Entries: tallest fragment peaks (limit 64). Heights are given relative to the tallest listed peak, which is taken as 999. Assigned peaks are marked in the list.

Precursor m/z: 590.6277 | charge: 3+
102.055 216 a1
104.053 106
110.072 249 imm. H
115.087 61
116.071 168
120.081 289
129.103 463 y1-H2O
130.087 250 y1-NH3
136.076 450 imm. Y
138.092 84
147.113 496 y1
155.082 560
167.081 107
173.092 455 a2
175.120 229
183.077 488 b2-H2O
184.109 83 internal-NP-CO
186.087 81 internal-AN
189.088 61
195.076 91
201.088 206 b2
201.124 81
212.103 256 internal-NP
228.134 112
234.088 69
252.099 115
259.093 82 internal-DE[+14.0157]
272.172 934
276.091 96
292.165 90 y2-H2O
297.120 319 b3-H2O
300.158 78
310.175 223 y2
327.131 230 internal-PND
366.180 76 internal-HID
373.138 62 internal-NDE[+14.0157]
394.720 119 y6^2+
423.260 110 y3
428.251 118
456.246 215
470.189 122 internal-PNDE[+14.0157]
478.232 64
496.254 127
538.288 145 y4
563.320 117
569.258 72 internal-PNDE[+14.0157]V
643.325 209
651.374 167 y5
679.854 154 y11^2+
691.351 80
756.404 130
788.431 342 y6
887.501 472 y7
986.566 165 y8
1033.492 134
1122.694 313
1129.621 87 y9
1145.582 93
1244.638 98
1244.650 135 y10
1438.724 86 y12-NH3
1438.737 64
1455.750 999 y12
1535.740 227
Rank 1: EANPNDE[+14.0157]VVHIDLYK
Match confidence: likely
Other candidates: EANPND[+14.0157]EVVHIDLYK (unlikely)
The fragments leave the site open.
Observed mass: 1768.861 Da

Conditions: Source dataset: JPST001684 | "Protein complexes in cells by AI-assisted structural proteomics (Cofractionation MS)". Species: Bacillus subtilis subsp. subtilis str. 168. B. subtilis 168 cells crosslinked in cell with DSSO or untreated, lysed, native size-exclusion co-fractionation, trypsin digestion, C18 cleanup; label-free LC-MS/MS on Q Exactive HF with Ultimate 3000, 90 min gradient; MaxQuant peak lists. Experimental condition: strain: 168. Enzymatic digestion was performed using trypsin.